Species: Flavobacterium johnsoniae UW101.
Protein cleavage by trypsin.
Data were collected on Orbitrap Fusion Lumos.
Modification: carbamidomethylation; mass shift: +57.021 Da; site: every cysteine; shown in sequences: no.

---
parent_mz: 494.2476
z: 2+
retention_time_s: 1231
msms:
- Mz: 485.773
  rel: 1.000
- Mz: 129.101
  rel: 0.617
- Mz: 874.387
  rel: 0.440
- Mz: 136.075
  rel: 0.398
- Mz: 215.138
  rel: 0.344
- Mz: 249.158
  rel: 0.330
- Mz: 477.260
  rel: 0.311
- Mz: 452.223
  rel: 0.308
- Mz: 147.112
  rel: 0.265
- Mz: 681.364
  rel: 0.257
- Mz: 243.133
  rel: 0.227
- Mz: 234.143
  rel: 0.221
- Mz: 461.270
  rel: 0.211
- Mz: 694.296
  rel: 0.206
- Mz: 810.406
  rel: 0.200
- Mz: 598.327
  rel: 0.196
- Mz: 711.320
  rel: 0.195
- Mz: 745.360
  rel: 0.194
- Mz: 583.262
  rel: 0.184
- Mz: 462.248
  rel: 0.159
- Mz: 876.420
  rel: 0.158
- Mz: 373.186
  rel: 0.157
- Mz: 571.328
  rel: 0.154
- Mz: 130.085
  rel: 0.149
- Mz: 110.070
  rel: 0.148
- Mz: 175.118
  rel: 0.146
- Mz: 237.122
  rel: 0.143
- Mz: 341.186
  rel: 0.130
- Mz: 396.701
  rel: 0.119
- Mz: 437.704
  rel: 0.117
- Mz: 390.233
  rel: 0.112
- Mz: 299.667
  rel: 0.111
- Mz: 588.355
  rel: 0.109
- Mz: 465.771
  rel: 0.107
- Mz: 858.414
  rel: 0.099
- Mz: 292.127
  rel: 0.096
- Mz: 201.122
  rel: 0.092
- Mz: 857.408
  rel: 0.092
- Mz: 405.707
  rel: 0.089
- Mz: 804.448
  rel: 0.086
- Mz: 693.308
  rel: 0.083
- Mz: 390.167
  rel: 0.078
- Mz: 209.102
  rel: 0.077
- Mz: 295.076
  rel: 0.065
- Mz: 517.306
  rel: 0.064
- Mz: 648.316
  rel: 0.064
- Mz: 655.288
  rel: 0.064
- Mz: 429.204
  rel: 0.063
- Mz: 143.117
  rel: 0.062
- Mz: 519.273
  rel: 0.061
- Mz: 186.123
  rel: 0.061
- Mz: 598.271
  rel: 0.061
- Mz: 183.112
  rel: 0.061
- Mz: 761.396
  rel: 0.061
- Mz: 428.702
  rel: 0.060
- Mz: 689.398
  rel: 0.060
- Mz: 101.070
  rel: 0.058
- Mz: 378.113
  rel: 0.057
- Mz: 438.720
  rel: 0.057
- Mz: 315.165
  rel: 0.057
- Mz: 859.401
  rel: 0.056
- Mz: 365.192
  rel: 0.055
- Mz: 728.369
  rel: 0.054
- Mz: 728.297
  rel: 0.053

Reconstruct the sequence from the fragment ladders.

Precursor m/z = 494.2476, charge = 2+, neutral mass = 986.481 Da.

Stepping through the y ions from the C-terminus, beginning from water plus a proton (19.018):
y1 147.112: +128.094 = K
y2 234.143: +87.031 = S
y? 390.233: +156.090 = a gap, perhaps R, or G + V
y? 461.270: +71.037 = A
y? 598.327: +137.057 = H
y? 745.360: +147.033 = M(+15.99)
What is left from the last y ion to MH+: 242.13 = a gap, perhaps E + L/I, or K + N

b series read N-terminus first; origin at a proton (1.007):
b2 243.133: +242.126 = a gap, perhaps E + L/I, or K + N
b3 390.167: +147.034 = M(+15.99)
b? 655.288: +265.121 = a gap, perhaps H + Q
Remainder from the last b ion to MH+ minus water: 314.19 = a gap, perhaps K + W

Between the cleavages of b 655.288 and y 390.233, by the precursor mass: 57.03 = G
Between the cleavages of b 655.288 and y 234.143, by the precursor mass: 99.06 = V

The steps fix <gap 242.126>M(+15.99)HAGVSK, where a mass stands for residues that they leave open.

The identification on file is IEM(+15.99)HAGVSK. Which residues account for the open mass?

242.126 = IE (calculated 242.127)
Whole peptide: calculated 986.486 Da, measured 986.481.

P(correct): 99%
Assigned peaks: 110.070 -> imm(H) | 129.101 -> y1-18 | 130.085 -> y1-17 | 147.112 -> y1 | 215.138 -> a2 | 234.143 -> y2 | 243.133 -> b2 | 299.667 -> y6^2 | 315.165 -> internal-AGVS | 341.186 -> y7-64^2 | 365.192 -> internal-HAGV | 373.186 -> y7^2 | 390.167 -> b3 | 390.233 -> y4 | 405.707 -> y8-64^2 | 428.702 -> y8-18^2 | 429.204 -> y8-18^2 iso1 | 437.704 -> y8^2 | 461.270 -> y5 | 462.248 -> precursor-64^2 | 598.327 -> y6 | 655.288 -> b6 | 681.364 -> y7-64 | 745.360 -> y7 | 810.406 -> y8-64